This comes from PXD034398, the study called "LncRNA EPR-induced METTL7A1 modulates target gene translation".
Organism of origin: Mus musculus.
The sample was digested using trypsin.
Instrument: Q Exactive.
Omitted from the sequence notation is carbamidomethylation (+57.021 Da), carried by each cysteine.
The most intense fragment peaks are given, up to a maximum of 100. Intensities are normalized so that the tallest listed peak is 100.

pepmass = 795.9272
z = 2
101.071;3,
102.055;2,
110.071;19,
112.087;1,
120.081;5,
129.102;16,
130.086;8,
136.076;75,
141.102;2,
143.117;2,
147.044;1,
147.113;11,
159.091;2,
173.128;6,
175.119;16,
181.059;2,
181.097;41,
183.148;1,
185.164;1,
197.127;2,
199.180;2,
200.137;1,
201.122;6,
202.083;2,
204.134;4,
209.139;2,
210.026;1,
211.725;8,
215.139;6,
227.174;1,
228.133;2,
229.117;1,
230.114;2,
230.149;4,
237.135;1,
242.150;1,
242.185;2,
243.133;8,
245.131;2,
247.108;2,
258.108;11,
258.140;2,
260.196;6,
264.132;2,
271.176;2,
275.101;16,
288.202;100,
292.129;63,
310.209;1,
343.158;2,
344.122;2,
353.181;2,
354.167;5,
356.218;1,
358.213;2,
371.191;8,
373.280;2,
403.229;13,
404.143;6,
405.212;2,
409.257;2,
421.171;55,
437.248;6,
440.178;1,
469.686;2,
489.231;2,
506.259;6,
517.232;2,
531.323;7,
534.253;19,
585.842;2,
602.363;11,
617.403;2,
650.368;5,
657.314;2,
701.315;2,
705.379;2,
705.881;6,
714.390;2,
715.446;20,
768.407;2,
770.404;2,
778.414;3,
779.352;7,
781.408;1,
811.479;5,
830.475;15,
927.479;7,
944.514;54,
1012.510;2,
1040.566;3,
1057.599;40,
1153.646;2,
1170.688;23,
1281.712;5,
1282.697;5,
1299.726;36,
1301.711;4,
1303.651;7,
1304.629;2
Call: YQELINDIAKDIR (0.99)
Formula: C70H115N19O23
Calculated monoisotopic mass: 1589.8413 Da
Bonds covered: 12 of 12
From protein: Ras GTPase-activating-like protein IQGAP1 (Iqgap1, Q9JKF1)
Location: 1478-1490
Measured neutral mass: 1589.840 Da
Stretches of unproven order: none
What each peak is: 101.071 imm. Q, 102.055 imm. E, 112.087 imm. R-NH3, 136.076 imm. Y, 175.119 y1, 199.180 internal LI-CO, 200.137 internal AK, 201.122 internal DI-CO, 215.139 internal EL-CO, 227.174 internal LI, 228.133 internal IN, 229.117 internal DI, 230.114 internal QE-CO, 243.133 internal EL, 258.108 internal QE, 264.132 a2, 271.176 y2-NH3, 275.101 b2-NH3, 288.202 y2, 292.129 b2, 343.158 internal IND, 353.181 internal QEL-H2O, 356.218 internal ELI, 371.191 internal QEL, 403.229 y3, 404.143 b3-NH3, 421.171 b3, 506.259 a4, 517.232 b4-NH3, 531.323 y4, 534.253 b4, 585.842 y10^2, 602.363 y5, 650.368 y11^2, 705.881 y12-NH3^2, 714.390 y12^2, 715.446 y6, 830.475 y7, 944.514 y8, 1040.566 y9-NH3, 1057.599 y9, 1153.646 y10-NH3, 1170.688 y10, 1281.712 y11-H2O, 1282.697 y11-NH3, 1299.726 y11, 1303.651 b11